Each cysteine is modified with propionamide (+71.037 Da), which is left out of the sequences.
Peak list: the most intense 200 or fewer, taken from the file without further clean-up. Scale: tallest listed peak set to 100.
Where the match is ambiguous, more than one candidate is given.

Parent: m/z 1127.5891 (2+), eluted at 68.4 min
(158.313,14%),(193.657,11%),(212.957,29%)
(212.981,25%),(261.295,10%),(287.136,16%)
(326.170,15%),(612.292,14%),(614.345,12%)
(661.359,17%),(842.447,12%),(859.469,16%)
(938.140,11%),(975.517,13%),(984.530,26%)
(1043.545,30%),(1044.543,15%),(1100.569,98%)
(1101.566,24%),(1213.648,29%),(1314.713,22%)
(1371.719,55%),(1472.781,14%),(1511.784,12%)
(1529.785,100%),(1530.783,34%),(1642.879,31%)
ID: TGQPDLLGTGTLGPSPTGTGTLGR
P(correct): 90%
Other candidates: n/a
Molecular formula: C95H160N28O35 | Theoretical neutral mass: 2253.1601 Da | Precursor mass error: +1.6 ppm | Matched intensity: 84% | Bonds covered: 11 of 23 | Taxon: Bos taurus | Measured neutral mass: 2253.164 Da
Identified fragments: y17 (1529.785); y12 (1100.569); y15 (1371.719); y17 isotope (1530.783); y18 (1642.879); y11 (1043.545); y13 (1213.648); y21++ (984.530); y12 isotope (1101.566); y14 (1314.713); y7 (661.359); y9 (859.469); b3 (287.136); y11 isotope (1044.543); PDL internal (326.170); y16 (1472.781); b6 (612.292); y21-H2O++ (975.517); y17-H2O (1511.784); y9-NH3 (842.447)

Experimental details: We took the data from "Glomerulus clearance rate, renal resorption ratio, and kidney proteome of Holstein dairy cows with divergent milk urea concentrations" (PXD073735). Sample species: Bos taurus. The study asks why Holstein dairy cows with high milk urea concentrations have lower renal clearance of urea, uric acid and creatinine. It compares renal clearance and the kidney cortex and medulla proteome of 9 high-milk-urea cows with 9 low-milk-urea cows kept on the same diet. Sample conditions: strain: German Holstein; material: kidney cortex and medulla; medium: total mixed ration, 15% crude protein. The peptides come from proteins digested with trypsin. What were the spectra measured on? Q Exactive HF.